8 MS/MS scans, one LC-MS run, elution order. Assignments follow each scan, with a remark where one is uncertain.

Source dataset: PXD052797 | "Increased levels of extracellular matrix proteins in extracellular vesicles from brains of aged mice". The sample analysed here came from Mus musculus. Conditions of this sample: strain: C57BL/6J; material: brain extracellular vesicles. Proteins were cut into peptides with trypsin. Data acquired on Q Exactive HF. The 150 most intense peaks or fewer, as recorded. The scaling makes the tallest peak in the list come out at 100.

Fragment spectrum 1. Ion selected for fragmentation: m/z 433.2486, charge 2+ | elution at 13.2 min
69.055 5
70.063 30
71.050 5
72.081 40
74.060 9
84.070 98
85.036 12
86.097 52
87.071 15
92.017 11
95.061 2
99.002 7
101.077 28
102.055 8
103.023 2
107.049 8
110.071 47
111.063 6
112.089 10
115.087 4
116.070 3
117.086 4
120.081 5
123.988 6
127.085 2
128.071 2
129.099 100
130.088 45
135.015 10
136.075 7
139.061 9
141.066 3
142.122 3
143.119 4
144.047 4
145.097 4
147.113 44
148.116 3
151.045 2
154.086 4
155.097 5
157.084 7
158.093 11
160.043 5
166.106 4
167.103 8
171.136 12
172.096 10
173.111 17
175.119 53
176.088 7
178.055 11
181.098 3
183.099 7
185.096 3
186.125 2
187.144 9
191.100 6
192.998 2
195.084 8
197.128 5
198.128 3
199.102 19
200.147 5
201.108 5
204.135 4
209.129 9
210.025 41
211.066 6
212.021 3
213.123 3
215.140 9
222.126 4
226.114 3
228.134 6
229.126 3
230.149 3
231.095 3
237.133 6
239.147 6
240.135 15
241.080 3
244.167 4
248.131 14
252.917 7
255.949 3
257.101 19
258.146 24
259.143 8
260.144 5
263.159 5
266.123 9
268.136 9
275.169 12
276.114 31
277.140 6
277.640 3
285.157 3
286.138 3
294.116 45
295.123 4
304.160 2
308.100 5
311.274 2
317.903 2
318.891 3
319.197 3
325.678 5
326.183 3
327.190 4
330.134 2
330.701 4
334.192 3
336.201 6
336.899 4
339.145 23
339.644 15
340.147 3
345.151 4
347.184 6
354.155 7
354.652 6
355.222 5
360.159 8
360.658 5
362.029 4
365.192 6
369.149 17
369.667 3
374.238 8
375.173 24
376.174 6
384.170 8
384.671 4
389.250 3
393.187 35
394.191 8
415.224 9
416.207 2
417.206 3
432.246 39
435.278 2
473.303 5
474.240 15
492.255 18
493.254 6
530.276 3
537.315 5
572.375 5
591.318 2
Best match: ASHPVVQK
Posterior probability: 0.95
Protein: Midasin (Mdn1, A2ANY6); Measured neutral mass: 864.483 Da
Ion assignments:
70.063 → P immonium
72.081 → V immonium
110.071 → H immonium
130.088 → y1-NH3
141.066 → b2-H2O
147.113 → y1
148.116 → y1 isotope
258.146 → y2-NH3
268.136 → a3
275.169 → y2
365.192 → a4
374.238 → y3
375.173 → b4-H2O
376.174 → b4-H2O isotope
393.187 → b4
394.191 → b4 isotope
473.303 → y4
474.240 → b5-H2O
492.255 → b5
493.254 → b5 isotope
591.318 → b6

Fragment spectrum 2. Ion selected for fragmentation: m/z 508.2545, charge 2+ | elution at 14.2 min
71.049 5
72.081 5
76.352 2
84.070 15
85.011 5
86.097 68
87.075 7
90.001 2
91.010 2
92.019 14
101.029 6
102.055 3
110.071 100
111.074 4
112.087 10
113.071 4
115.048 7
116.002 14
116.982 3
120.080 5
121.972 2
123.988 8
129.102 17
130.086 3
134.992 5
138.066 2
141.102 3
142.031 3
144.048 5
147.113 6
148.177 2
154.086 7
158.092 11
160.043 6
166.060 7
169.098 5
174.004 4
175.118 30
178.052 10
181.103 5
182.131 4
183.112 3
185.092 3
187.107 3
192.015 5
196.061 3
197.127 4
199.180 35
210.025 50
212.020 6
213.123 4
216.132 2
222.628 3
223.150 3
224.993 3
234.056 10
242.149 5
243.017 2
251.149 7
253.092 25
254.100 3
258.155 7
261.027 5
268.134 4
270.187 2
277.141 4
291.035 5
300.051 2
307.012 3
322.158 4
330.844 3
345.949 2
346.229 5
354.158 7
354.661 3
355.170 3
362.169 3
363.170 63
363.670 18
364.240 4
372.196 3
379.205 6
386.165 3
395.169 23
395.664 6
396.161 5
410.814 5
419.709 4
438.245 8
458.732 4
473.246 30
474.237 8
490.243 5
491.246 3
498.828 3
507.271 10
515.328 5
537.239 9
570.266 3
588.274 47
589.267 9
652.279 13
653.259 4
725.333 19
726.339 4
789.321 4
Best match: LIHDTNM(+15.99)R
Posterior probability: 0.95
Protein: Synaptic vesicle glycoprotein 2C (Sv2c, Q69ZS6); Measured neutral mass: 1014.494 Da
Ion assignments:
86.097 → L/I immonium
110.071 → H immonium
111.074 → H immonium isotope
112.087 → R-NH3 immonium
158.092 → y1-NH3
175.118 → y1
199.180 → a2
258.155 → y2-CH4SO
322.158 → y2
346.229 → b3-H2O
363.170 → y6-CH4SO^2
363.670 → y6-CH4SO^2 isotope
364.240 → b3
372.196 → y3-CH4SO
386.165 → y6-H2O^2
395.169 → y6^2
473.246 → y4-CH4SO
537.239 → y4
588.274 → y5-CH4SO
652.279 → y5
725.333 → y6-CH4SO
726.339 → y6-CH4SO isotope
789.321 → y6

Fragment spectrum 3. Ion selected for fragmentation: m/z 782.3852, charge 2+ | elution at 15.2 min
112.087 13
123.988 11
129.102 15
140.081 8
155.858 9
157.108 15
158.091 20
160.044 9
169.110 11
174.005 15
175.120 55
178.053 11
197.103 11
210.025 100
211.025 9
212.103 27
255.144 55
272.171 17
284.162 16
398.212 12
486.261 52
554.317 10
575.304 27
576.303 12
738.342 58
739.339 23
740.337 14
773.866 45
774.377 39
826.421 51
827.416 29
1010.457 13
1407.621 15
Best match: RGPSPQDQSGPGGAPR
Posterior probability: 0.90
Protein: Putative lipid scramblase CLPTM1 (Clptm1, Q8VBZ3); Measured neutral mass: 1562.756 Da
Ion assignments:
112.087 → R-NH3 immonium
157.108 → y1-H2O
158.091 → y1-NH3
175.120 → y1
197.103 → b2-NH3
212.103 → int GPG
255.144 → y2-NH3
272.171 → y2
398.212 → b4
738.342 → b7
739.339 → b7 isotope
740.337 → b7 2nd isotope
773.866 → prec-NH3^2
826.421 → y9
1010.457 → b10

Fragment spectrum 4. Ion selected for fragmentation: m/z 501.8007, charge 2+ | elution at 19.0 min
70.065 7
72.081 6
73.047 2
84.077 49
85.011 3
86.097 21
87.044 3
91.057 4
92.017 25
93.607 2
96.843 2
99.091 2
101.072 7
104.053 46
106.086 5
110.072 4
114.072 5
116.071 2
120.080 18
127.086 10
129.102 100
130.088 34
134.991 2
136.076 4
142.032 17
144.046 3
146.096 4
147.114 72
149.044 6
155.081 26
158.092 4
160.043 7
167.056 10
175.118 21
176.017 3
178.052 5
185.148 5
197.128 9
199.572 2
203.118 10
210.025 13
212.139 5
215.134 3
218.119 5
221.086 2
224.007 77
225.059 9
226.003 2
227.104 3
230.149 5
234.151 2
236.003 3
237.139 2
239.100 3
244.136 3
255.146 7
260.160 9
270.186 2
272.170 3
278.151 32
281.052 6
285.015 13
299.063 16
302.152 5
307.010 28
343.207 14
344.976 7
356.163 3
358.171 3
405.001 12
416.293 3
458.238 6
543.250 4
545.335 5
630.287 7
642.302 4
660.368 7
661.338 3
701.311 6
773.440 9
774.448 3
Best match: no reliable match
Measured neutral mass: 1001.587 Da

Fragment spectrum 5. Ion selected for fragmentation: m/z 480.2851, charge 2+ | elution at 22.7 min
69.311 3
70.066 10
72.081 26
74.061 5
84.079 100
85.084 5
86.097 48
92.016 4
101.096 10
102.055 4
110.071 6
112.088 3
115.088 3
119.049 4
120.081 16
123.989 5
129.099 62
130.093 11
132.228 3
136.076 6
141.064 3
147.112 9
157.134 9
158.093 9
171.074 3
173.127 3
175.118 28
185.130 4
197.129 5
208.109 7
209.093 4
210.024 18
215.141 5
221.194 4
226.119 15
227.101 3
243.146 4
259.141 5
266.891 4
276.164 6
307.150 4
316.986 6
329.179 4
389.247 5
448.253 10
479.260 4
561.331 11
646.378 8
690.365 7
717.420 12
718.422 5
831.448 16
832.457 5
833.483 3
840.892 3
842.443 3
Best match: KNAGSLLTR
Posterior probability: 0.99
Protein: V-type proton ATPase subunit C 1 (Atp6v1c1, Q9Z1G3); Measured neutral mass: 958.556 Da
Ion assignments:
74.061 → T immonium
86.097 → L/I immonium
112.088 → R-NH3 immonium
158.093 → y1-NH3
175.118 → y1
226.119 → b2-NH3
243.146 → b2
259.141 → y2-NH3
276.164 → y2
329.179 → int AGSL
389.247 → y3
646.378 → y6
717.420 → y7
718.422 → y7 isotope
831.448 → y8
832.457 → y8 isotope

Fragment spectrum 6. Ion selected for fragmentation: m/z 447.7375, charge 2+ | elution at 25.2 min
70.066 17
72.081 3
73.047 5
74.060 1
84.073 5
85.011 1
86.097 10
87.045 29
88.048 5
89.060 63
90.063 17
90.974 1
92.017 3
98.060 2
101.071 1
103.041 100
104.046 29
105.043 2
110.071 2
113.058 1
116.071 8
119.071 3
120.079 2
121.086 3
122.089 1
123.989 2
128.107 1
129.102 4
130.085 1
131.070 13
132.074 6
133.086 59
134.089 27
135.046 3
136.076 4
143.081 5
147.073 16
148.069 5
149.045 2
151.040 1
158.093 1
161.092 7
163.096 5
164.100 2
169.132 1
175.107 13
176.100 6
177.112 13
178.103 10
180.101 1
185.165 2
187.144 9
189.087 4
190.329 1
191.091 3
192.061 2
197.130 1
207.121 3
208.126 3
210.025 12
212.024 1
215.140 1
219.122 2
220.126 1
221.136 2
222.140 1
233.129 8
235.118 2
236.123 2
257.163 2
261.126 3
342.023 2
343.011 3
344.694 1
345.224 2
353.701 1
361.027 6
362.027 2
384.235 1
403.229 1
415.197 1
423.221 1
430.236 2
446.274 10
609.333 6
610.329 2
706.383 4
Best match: STPYTAVR
Posterior probability: 0.90
Protein: Protein RER1 (Rer1, Q9CQU3); Measured neutral mass: 893.460 Da
Ion assignments:
70.066 → P immonium
72.081 → V immonium
74.060 → T immonium
136.076 → Y immonium
158.093 → y1-NH3
161.092 → a2
189.087 → b2
257.163 → y2-NH3
344.694 → y6-H2O^2
345.224 → y3
353.701 → y6^2
609.333 → y5
706.383 → y6

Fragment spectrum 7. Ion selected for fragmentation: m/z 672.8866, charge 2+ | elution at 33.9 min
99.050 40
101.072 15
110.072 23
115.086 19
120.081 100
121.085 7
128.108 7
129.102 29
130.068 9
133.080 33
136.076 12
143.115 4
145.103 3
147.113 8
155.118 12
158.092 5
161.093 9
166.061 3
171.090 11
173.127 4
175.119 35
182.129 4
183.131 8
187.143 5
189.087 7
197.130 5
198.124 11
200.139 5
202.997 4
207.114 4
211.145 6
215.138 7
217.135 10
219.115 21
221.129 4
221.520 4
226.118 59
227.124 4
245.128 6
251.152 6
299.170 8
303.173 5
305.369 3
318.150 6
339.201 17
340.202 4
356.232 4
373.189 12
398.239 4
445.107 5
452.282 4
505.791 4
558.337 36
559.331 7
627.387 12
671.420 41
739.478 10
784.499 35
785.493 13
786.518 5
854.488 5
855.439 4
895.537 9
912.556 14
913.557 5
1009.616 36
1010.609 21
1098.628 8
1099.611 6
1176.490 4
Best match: TSFPQILGQVVR
Posterior probability: 0.99
Protein: GPI inositol-deacylase (Pgap1, Q3UUQ7); Measured neutral mass: 1343.759 Da
Ion assignments:
101.072 → Q immonium
120.081 → F immonium
121.085 → F immonium isotope
158.092 → y1-NH3
161.093 → a2
175.119 → y1
189.087 → b2
299.170 → int LGQ
318.150 → b3-H2O
339.201 → int PQI
340.202 → int PQI isotope
356.232 → y3-NH3
373.189 → int FPQ
398.239 → int LGQV
558.337 → y5
784.499 → y7
895.537 → y8-NH3
912.556 → y8
913.557 → y8 isotope
1009.616 → y9

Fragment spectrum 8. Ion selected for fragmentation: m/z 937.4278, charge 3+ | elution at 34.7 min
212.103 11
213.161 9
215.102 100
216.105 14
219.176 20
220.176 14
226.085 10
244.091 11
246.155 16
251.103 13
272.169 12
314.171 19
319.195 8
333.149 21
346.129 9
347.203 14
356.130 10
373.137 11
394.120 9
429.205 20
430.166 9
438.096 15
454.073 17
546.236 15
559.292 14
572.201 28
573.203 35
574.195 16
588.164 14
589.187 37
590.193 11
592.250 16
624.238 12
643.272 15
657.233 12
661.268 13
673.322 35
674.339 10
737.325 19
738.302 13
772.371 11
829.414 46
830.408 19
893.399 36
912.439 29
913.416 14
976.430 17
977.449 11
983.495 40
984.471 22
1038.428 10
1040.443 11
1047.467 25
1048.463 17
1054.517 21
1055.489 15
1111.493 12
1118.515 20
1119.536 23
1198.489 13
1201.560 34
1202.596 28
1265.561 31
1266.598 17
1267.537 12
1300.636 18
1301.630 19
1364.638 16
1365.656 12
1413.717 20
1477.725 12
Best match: DVVDYSEENFAIVFAAM(+15.99)GVNM(+15.99)ETAR
Posterior probability: 0.90
Protein: V-type proton ATPase subunit B, brain isoform (Atp6v1b2, P62814); Measured neutral mass: 2809.262 Da
Ion assignments:
215.102 → b2
216.105 → b2 isotope
246.155 → y2
314.171 → b3
347.203 → y3
373.137 → int EEN
429.205 → b4
592.250 → b5
673.322 → y6-CH4SO
737.325 → y6
829.414 → y8-CH4SO
893.399 → y8
1040.443 → y9
1111.493 → y10
1198.489 → b10